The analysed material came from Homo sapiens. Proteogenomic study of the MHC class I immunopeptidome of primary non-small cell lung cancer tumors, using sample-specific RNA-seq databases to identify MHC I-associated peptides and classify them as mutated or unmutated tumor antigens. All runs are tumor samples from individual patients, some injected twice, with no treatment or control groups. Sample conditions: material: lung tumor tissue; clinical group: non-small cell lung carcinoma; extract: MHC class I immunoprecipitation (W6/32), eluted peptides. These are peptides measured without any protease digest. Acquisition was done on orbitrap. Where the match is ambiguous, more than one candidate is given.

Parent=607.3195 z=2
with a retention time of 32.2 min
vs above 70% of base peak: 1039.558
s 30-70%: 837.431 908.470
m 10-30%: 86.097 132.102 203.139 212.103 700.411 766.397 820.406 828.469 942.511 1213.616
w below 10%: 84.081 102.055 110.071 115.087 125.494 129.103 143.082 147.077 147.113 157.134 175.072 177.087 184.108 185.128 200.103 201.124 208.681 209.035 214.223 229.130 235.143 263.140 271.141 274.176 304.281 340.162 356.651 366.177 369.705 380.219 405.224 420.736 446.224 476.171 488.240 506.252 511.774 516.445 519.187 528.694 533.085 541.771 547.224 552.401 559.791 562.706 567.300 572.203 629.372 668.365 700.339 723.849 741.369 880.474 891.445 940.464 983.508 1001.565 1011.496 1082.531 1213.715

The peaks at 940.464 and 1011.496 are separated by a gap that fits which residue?
Spacing 71.032 -> alanine (A), residue mass 71.037.

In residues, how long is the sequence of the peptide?
12 residues long.

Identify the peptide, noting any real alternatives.
SSPNQARAQAAL
Chance of being right: 99%

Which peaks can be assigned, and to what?
1039.56 = y10; 942.51 = y9; 700.41 = y7; 132.10 = y1; 828.47 = y8; 212.10 = int(PN); 203.14 = y2; 86.10 = L/I immonium; 340.16 = int(PNQ); 511.77 = y10-NH3++; 175.07 = b2; 940.46 = b9; 147.08 = a2; 143.08 = int(AA); 741.37 = b7; 200.10 = int(QA); 629.37 = y6; 1011.50 = b10; 1082.53 = b11; 983.51 = a10; 506.25 = b10++; 184.11 = int(PN-CO); 541.77 = b11++; 115.09 = int(AA-CO); 185.13 = y2-H2O; 567.30 = int(PNQAR); 271.14 = int(AQA); 274.18 = y3

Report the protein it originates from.
Polypyrimidine tract-binding protein 1 (PTBP1, P26599), residues 140 to 151.

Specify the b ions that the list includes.
b2, b7, b9, b10 and b11.